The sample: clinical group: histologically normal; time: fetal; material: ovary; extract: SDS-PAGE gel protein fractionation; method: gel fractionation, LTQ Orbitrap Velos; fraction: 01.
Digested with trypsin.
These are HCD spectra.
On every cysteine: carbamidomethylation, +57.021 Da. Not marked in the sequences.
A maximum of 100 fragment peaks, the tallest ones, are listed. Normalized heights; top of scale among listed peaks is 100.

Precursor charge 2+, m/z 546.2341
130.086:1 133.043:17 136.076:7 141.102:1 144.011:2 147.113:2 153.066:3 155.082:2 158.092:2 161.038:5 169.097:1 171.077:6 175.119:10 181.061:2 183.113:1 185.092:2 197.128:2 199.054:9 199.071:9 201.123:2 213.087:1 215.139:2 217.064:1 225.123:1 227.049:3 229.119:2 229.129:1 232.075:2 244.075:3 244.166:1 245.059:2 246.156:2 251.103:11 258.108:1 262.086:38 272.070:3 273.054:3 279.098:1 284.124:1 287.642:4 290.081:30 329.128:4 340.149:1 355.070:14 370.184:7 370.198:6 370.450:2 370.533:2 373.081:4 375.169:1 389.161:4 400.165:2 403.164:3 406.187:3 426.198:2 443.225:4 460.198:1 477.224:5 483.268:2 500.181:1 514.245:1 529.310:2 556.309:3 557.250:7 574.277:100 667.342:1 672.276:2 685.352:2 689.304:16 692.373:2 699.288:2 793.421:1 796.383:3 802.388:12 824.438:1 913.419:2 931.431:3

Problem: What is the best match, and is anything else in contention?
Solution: CEIDPACAR
Probability correct: 0.99

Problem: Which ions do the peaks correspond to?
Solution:
y1 175.12
y2 246.16
y3 406.19
y4 477.22
y5 574.28
y5 2+ 287.64
y6 689.30
y7 802.39
y8 931.43
b2 290.08
b3 403.16
y1-NH3 158.09
y2-NH3 229.13
y3-NH3 389.16
y4-NH3 460.20
y5-NH3 557.25
y6-NH3 672.28
y8-H2O 913.42
b2-H2O 272.07
b4-H2O 500.18
a1 133.04
a2 262.09
a3 375.17
internal PA-CO 141.10
internal PA 169.10
internal DP-CO 185.09
internal ID-CO 201.12
internal DP 213.09
internal ID 229.12
internal AC 232.08
internal DPA 284.12
internal PAC 329.13
internal PACA 400.17

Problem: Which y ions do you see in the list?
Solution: y1, y2, y3, y4, y5, y6, y7 and y8.

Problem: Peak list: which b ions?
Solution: b2 and b3.

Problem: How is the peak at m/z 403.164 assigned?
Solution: The ion observed at m/z 403.164 is b3. It represents the first 3 residues (CEI), charge 1+.

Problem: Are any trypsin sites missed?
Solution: No.